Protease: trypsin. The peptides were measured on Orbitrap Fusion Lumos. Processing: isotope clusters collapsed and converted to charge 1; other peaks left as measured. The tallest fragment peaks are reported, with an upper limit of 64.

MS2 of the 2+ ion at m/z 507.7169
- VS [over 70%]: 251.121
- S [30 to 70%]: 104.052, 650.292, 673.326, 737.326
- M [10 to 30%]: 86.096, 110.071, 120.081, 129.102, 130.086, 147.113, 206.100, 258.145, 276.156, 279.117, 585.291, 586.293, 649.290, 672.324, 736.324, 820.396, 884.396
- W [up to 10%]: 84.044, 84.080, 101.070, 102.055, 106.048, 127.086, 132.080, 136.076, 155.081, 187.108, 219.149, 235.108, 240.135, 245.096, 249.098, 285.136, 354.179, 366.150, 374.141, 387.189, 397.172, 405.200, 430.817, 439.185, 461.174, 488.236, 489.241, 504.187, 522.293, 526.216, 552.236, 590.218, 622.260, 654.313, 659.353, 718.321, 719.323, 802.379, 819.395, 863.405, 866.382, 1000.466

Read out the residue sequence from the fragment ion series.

From precursor m/z 507.7169 and charge 2+, the neutral mass comes to 1013.419 Da.

Take water plus a proton (19.018) as the start and read the y series from the C-terminus:
y1 147.113: +128.095 = K
y2 276.156: +129.043 = E
y3 405.200: +129.044 = E
y4 552.236: +147.036 = M(+15.99)
y5 649.290: +97.054 = P
y6 736.324: +87.034 = S
Last y -> MH+ (whole peptide): 278.10 = possibly D + Y, or F + M (order not shown)

For the b series, read from the N-terminus and start from a proton (1.007):
b2 279.117: +278.110 = possibly D + Y, or F + M (order not shown)
b3 366.150: +87.033 = S

Reading, N- to C-terminus: (278.110 Da)SPM[Oxidation]EEK (unresolved stretches are given as masses).

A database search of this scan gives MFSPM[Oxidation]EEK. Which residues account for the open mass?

- MF: calculated 278.109, observed 278.110
Peptide mass: 1013.420 Da (calculated).

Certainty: 0.99
Peaks accounted for:
84.044 imm. E-H2O
84.080 imm. K-NH3
102.055 imm. E
104.052 imm. M
120.081 imm. F
129.102 y1-H2O+
130.086 y1-NH3+
147.113 y1+
235.108 int FS
245.096 int PM[Oxidation]
251.121 a2+
258.145 y2-H2O+
276.156 y2+
279.117 b2+
366.150 b3+
374.141 int PM[Oxidation]E
387.189 y3-H2O+
405.200 y3+
461.174 int SPM[Oxidation]E
488.236 y4-CH4SO+
552.236 y4+
585.291 y5-CH4SO+
649.290 y5+
672.324 y6-CH4SO+
718.321 y6-H2O+
736.324 y6+
819.395 y7-CH4SO+